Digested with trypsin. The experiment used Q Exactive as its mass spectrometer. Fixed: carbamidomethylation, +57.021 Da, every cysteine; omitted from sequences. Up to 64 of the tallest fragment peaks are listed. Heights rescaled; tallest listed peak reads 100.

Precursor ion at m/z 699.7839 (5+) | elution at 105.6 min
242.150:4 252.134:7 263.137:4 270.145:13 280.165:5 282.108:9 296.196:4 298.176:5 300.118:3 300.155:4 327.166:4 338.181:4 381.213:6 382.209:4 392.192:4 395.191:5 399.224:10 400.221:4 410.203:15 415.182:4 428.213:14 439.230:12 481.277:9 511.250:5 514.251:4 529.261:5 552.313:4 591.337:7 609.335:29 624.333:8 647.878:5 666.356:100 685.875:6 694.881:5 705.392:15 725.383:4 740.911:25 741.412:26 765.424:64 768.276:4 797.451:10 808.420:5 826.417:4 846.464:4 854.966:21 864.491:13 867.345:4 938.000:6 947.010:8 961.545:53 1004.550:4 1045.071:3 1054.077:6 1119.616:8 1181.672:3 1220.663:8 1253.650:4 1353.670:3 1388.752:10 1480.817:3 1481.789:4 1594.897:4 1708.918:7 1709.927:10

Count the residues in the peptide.
Length: 33 residues.

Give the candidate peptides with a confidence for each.
VKKPIHLSYDIDAIDPSITPATGTPVVGGLTYR
Chance of being right: 0.99
Alternative assignments: none found

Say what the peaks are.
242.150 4 unknown
252.134 7 TPA-18 internal
263.137 4 unknown
270.145 13 TPA internal
280.165 5 PSI-18 internal
282.108 9 DPS-18 internal
296.196 4 PVV internal
298.176 5 PSI internal
300.118 3 DPS internal
300.155 4 IDA internal
327.166 4 PATG internal
338.181 4 y(2)
381.213 6 unknown
382.209 4 unknown
392.192 4 unknown
395.191 5 unknown
399.224 10 PSIT internal
400.221 4 unknown
410.203 15 unknown
415.182 4 DIDA internal
428.213 14 PATGT internal
439.230 12 y(3)
481.277 9 y(9)^2+
511.250 5 unknown
514.251 4 unknown
529.261 5 unknown
552.313 4 y(4)
591.337 7 b(10)^2+
609.335 29 y(5)
624.333 8 unknown
647.878 5 b(11)^2+
666.356 100 y(6)
685.875 6 y(14)-18^2+
694.881 5 y(14)^2+
705.392 15 b(12)^2+
725.383 4 unknown
740.911 25 b(13)^2+
741.412 26 b(13)^2+ isotope
765.424 64 y(7)
768.276 4 unknown
797.451 10 b(14)^2+
808.420 5 unknown
826.417 4 unknown
846.464 4 unknown
854.966 21 b(15)^2+
864.491 13 y(8)
867.345 4 unknown
938.000 6 b(17)-18^2+
947.010 8 b(17)^2+
961.545 53 y(9)
1004.550 4 unknown
1045.071 3 b(19)-18^2+
1054.077 6 b(19)^2+
1119.616 8 y(11)
1181.672 3 b(10)
1220.663 8 y(12)
1253.650 4 unknown
1353.670 3 unknown
1388.752 10 y(14)
1480.817 3 b(13)
1481.789 4 unknown
1594.897 4 unknown
1708.918 7 b(15)
1709.927 10 b(15) isotope

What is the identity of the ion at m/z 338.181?
The peak at m/z 338.181 comes from y(2), that is, the last 2 residues (YR), charge 1+.

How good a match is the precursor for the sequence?
Compared with the calculated m/z (699.7837), the error amounts to +0.3 ppm.

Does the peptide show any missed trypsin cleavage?
1, on the C-terminal side of K2.

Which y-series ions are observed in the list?
y2, y3, y4, y5, y6, y7, y8, y9, y11, y12 and y14.